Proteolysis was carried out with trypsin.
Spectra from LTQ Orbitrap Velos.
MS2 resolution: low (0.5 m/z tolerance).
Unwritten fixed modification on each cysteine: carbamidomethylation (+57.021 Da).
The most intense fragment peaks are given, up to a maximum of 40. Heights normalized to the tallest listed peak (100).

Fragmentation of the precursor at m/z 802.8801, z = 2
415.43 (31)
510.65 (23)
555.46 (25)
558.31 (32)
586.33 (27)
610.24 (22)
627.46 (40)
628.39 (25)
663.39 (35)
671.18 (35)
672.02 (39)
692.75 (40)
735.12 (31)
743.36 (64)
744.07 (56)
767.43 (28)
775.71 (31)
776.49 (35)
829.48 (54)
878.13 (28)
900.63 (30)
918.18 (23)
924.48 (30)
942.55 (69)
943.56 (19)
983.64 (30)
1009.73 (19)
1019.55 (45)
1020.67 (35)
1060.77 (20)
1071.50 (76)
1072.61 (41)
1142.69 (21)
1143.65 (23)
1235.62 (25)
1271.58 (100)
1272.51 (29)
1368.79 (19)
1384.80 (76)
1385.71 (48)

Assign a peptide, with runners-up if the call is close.
EVEDLDQLEAEITT
Confidence: confident

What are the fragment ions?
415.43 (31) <?>
510.65 (23) <?>
555.46 (25) <?>
558.31 (32) <a5>
586.33 (27) <b5>
610.24 (22) <?>
627.46 (40) <?>
628.39 (25) <?>
663.39 (35) <y6>
671.18 (35) <?>
672.02 (39) <?>
692.75 (40) <?>
735.12 (31) <?>
743.36 (64) <?>
744.07 (56) <?>
767.43 (28) <?>
775.71 (31) <?>
776.49 (35) <y7>
829.48 (54) <b7>
878.13 (28) <?>
900.63 (30) <?>
918.18 (23) <?>
924.48 (30) <b8-H2O>
942.55 (69) <b8>
943.56 (19) <b8 M+1>
983.64 (30) <?>
1009.73 (19) <?>
1019.55 (45) <y9>
1020.67 (35) <y9 M+1>
1060.77 (20) <?>
1071.50 (76) <b9>
1072.61 (41) <b9 M+1>
1142.69 (21) <b10>
1143.65 (23) <?>
1235.62 (25) <?>
1271.58 (100) <b11>
1272.51 (29) <b11 M+1>
1368.79 (19) <?>
1384.80 (76) <b12>
1385.71 (48) <b12 M+1>